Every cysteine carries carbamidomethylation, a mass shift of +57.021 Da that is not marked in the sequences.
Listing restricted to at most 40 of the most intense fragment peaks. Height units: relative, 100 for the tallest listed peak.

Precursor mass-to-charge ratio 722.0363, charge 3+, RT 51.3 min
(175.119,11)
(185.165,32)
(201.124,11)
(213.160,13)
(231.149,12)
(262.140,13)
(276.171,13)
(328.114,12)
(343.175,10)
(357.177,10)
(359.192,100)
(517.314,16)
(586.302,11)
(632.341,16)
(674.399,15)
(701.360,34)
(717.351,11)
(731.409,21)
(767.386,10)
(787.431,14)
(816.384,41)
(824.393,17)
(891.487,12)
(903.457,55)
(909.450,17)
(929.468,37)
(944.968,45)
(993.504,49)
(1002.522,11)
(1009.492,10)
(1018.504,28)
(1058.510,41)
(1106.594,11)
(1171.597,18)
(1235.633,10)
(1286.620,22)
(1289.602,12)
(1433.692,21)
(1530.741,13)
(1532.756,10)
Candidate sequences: {"KFAGIDVFDIELDARDPDK": "almost certain"}
PTMs: none
Chemical formula: C97H150N24O32
Error: +1.0 ppm
Explained intensity: 81%
Bonds covered: 15 of 18
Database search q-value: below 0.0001
Protein's organism: Cupriavidus necator
Stretches of unproven order: G4-I5, A14-D16
Peak annotations:
262.140 → y2
276.171 → b2
328.114 → int(DPD)
343.175 → int(DAR)
357.177 → int(AGID)
359.192 → y3
517.314 → b5
586.302 → y10 2+
632.341 → b6
701.360 → y6
717.351 → y12 2+
731.409 → b7
816.384 → y7
824.393 → y14 2+
903.457 → b16 2+
909.450 → y16 2+
929.468 → y8
944.968 → y17 2+
993.504 → b9
1009.492 → b18 2+
1018.504 → y18 2+
1058.510 → y9
1106.594 → b10
1171.597 → y10
1235.633 → b11
1286.620 → y11
1433.692 → y12
1532.756 → y13

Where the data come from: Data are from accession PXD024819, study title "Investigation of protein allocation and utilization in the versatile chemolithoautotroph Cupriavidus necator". This one is from Cupriavidus necator H16. Experimental condition: strain: H16 (DSM 428); genome: GCA_000009285.2; material: whole cells; setting: chemostat steady state; medium: minimal medium, ammonium limitation (fructose carbon source); dilution rate: 0.20 per hour. Protease: trypsin. Precursors were fragmented using HCD; instrument: Q Exactive HF.